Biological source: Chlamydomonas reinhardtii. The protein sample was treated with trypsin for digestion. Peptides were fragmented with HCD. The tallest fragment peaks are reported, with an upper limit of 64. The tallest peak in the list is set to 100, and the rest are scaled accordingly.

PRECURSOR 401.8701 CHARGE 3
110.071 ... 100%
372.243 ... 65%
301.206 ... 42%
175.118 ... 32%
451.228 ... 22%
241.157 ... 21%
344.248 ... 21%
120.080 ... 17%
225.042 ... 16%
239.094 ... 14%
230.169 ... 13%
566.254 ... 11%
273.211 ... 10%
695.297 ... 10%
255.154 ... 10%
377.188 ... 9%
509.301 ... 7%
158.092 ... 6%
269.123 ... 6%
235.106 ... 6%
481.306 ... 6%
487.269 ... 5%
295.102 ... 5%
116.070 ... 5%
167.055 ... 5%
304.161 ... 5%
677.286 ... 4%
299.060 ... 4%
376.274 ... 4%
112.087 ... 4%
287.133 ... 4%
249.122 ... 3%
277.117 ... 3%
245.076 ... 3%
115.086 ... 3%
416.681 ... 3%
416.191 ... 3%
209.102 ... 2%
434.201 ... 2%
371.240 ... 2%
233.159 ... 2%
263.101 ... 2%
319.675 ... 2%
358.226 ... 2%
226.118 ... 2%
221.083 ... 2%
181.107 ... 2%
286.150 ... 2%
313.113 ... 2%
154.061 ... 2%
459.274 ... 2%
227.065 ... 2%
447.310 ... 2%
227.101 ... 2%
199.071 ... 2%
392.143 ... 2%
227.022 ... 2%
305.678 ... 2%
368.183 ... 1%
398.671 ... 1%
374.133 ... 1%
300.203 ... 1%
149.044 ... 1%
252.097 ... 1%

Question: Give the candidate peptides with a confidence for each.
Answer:
1. (tmt)-AAHEDFER [very high]

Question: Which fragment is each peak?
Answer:
ion	m/z
immonium H	110.071
immonium R-NH3	112.087
immonium F	120.080
y1-NH3+	158.092
y1+	175.118
internal AH-CO	181.107
internal AH	209.102
y3++	226.118
internal ED-H2O	227.065
whole tag	230.169
internal DF-CO	235.106
internal ED	245.076
internal FE-CO	249.122
b3++	255.154
internal DF	263.101
a1+	273.211
internal FE	277.117
y2-H2O+	286.150
y2-NH3+	287.133
b1+	301.206
y2+	304.161
b4++	319.675
a2+	344.248
b5-H2O++	368.183
b2+	372.243
internal EDF-H2O	374.133
b5++	377.188
internal EDF	392.143
y6++	416.681
y3-NH3+	434.201
y3+	451.228
a3+	481.306
b3+	509.301
y4+	566.254
y5-H2O+	677.286
y5+	695.297